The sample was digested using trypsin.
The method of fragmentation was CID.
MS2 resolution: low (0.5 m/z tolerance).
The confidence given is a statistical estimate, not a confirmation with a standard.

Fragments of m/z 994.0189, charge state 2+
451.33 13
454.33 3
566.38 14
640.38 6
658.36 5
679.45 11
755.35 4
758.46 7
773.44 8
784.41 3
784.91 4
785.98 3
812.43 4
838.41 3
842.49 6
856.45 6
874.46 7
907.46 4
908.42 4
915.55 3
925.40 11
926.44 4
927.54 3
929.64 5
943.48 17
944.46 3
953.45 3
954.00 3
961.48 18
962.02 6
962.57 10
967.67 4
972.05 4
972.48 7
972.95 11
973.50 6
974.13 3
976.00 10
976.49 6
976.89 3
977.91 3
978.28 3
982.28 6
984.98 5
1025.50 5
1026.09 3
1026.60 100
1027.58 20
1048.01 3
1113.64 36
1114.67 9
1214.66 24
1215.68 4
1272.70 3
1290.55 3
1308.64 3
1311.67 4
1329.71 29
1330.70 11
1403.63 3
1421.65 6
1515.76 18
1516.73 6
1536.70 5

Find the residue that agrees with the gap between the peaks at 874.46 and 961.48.
Delta = 87.02; match: serine (S) (residue mass 87.03).

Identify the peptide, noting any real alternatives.
TGLSLWDTSPSYIDK[TMTpro], probability 0.99

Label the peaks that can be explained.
{"y6": 1026.60, "y7": 1113.64, "y9": 1329.71, "y8": 1214.66, "y6 13C": 1027.58, "y10": 1515.76, "b9": 961.48, "b9-H2O or y14 2+": 943.48, "y2": 566.38, "y1": 451.33, "y3": 679.45, "y9 13C": 1330.70, "y7 13C": 1114.67, "b7": 773.44, "y10 2+": 758.46, "b8": 874.46, "b8-H2O": 856.45, "b13": 1421.65, "y10 13C": 1516.73, "b6-H2O": 640.38, "y4": 842.49, "b14": 1536.70, "y5": 929.64, "b6": 658.36, "y8 13C": 1215.68, "y9-H2O": 1311.67, "b7-H2O": 755.35, "b12-H2O": 1290.55, "b13-H2O": 1403.63, "b5-H2O": 454.33, "b12": 1308.64}

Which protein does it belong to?
Serine/threonine-protein kinase Chk1 (CHEK1, O14757), residues 323 to 337.

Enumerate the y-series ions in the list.
y1, y2, y3, y4, y5, y6, y7, y8, y9 and y10.

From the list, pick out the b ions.
b6, b7, b8, b9, b12, b13 and b14.